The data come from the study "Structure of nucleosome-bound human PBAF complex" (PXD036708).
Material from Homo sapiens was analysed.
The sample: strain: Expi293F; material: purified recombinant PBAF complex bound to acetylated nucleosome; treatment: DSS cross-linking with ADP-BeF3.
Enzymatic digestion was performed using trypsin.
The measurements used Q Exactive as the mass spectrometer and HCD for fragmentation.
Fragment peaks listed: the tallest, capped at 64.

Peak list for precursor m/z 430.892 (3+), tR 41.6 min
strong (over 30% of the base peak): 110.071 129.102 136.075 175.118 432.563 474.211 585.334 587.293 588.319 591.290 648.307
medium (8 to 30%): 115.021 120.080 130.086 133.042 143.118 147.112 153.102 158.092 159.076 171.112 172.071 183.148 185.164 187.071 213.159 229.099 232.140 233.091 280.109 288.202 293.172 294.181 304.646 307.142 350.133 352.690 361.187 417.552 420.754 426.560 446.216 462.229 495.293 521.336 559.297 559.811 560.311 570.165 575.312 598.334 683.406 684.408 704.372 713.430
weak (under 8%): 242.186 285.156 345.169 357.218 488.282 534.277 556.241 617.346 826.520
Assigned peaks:
- y1, 147.112
- y2, 307.142
- y5, 591.290
- y6, 704.372
- y6^2, 352.690
- b3, 345.169
- b4, 474.211
- b5, 587.293
- y1-18, 129.102
- y1-17, 130.086
- b4-17^2, 229.099
- a4, 446.216
- a5, 559.297
- immonium C(cam), 133.042
Best candidate: RGMEILGNLC[+57.0215]K
How sure: confident
Mods: carbamidomethylation on C10
Molecular formula: C53H95N17O16S2
Bonds covered: 6 of 10
Protein match: AT-rich interactive domain-containing protein 2 (ARID2, Q68CP9)
Location: 373-383
Species: Homo sapiens
Measured neutral mass: 1289.654 Da